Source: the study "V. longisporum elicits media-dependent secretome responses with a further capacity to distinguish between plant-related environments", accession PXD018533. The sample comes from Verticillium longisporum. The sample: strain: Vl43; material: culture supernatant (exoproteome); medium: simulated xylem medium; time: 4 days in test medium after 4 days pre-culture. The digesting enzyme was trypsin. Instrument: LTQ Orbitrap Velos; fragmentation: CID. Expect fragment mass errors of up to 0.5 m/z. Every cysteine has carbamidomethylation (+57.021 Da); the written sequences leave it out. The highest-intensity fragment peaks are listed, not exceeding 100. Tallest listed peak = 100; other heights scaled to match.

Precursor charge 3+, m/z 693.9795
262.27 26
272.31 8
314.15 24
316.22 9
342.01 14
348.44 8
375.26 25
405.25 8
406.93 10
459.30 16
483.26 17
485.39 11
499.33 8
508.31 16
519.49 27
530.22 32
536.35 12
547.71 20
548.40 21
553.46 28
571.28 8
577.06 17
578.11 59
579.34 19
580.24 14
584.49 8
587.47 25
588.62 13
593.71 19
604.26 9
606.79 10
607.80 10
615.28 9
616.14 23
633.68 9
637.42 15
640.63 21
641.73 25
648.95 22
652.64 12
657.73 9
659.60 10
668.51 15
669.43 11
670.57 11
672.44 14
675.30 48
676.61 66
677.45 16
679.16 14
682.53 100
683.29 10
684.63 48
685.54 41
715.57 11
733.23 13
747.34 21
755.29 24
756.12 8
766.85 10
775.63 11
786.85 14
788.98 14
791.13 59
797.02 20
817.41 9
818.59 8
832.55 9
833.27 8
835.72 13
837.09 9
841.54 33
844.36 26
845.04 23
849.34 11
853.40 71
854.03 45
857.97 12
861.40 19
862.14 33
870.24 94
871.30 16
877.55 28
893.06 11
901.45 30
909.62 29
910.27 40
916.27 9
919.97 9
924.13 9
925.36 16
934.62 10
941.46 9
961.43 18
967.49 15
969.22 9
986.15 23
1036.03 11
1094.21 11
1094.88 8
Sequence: AGNVGTADNWGCNM(ox)QIIDK
Posterior probability: 90%
Runners-up: AGNVGTADNW(ox)GCNMQIIDK [5%]
Too few site-determining ions to place the modification firmly.
PTMs: oxidation on M14
Backbone bonds with an ion: 9 of 18
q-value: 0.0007
Peptide ends: one end was not made by the enzyme
Peak identities (first sequence):
870.24,y15^2+
853.40,b16^2+
791.13,y13^2+
910.27,b17^2+
841.54,y14^2+
877.55,y7
262.27,y2
375.26,y3
797.02,b15^2+
967.49,b18^2+ or y17-H2O^2+
659.60,b13^2+
571.28,b7
833.27,y14-NH3^2+